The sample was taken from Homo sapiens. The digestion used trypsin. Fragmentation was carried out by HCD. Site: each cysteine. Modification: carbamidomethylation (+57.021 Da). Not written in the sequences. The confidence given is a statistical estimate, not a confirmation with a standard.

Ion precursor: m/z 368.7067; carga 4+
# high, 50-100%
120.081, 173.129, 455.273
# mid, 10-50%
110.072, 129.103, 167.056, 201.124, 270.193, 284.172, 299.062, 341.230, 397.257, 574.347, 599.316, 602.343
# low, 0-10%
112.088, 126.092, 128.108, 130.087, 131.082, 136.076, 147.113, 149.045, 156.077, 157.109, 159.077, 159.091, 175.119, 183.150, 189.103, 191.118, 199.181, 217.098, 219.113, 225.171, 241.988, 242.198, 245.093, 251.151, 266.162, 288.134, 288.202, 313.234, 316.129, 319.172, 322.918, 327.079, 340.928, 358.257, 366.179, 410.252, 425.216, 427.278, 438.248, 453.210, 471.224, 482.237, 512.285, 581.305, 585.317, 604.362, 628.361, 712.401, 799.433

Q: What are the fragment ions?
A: 147.113 -> y1 +K, 284.172 -> y2 +H, 397.257 -> y3 +L, 512.285 -> y4 +D, 599.316 -> y5 +S, 712.401 -> y6 +L, 799.433 -> y7 +S, 270.193 -> b2 +RL, 341.230 -> b3 +A, 455.273 -> b4 +N, 602.343 -> b5 +F, 129.103 -> y1-H2O, 130.087 -> y1-NH3, 266.162 -> y2-H2O, 581.305 -> y5-H2O, 438.248 -> b4-NH3, 585.317 -> b5-NH3, 242.198 -> a2, 313.234 -> a3, 427.278 -> a4, 574.347 -> a5, 131.082 -> internal AS-CO, 159.077 -> internal AS, 173.129 -> internal SL-CO, 191.118 -> internal FA-CO, 201.124 -> internal SL, 219.113 -> internal FA, 251.151 -> internal LH, 366.179 -> internal DLH, 453.210 -> internal SDLH, 110.072 -> imm H, 112.088 -> imm R-NH3, 120.081 -> imm F

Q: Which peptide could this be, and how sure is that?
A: {"RLANFASLSDLHK": 0.99}